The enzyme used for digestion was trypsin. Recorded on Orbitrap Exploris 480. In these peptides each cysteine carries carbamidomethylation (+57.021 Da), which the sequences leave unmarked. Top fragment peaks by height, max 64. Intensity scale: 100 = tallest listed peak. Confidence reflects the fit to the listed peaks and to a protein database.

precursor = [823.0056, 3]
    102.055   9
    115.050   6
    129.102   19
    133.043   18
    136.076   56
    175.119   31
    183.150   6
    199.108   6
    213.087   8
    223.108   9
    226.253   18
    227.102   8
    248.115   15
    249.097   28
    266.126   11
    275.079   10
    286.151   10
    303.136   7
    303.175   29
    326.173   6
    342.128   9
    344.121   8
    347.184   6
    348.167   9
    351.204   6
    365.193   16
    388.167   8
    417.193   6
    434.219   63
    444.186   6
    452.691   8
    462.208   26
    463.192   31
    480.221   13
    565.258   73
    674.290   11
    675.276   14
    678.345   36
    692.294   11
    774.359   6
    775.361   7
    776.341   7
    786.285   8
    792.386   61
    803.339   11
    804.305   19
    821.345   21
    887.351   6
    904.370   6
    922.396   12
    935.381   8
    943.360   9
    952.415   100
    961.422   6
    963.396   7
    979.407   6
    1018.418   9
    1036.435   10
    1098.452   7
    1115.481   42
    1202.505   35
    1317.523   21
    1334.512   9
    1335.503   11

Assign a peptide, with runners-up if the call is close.
QHVDPDETGGNDSYCNLMMQR
Certainty: 99%

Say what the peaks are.
175.119  y1 +R
303.175  y2 +Q
434.219  y3 +M
565.258  y4 +M
678.345  y5 +L
792.386  y6 +N
952.415  y7 +C
1115.481  y8 +Y
1202.505  y9 +S
1317.523  y10 +D
266.126  b2 +QH
365.193  b3 +V
480.221  b4 +D
692.294  b6 +PD
821.345  b7 +E
922.396  b8 +T
979.407  b9 +G
1036.435  b10 +G
286.151  y2-NH3
417.193  y3-NH3
775.361  y6-NH3
935.381  y7-NH3
1098.452  y8-NH3
248.115  b2-H2O
249.097  b2-NH3
347.184  b3-H2O
348.167  b3-NH3
462.208  b4-H2O
463.192  b4-NH3
674.290  b6-H2O
675.276  b6-NH3
803.339  b7-H2O
804.305  b7-NH3
904.370  b8-H2O
452.691  b8-H2O^2+
1018.418  b10-H2O
1334.512  b13-H2O
1335.503  b13-NH3
943.360  b17-NH3^2+
115.050  internal-GG
213.087  internal-DP
275.079  internal-CN
342.128  internal-PDE
344.121  internal-GGND
388.167  internal-CNL
102.055  E immonium
133.043  C(cam) immonium
136.076  Y immonium

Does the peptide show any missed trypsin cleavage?
Zero missed sites.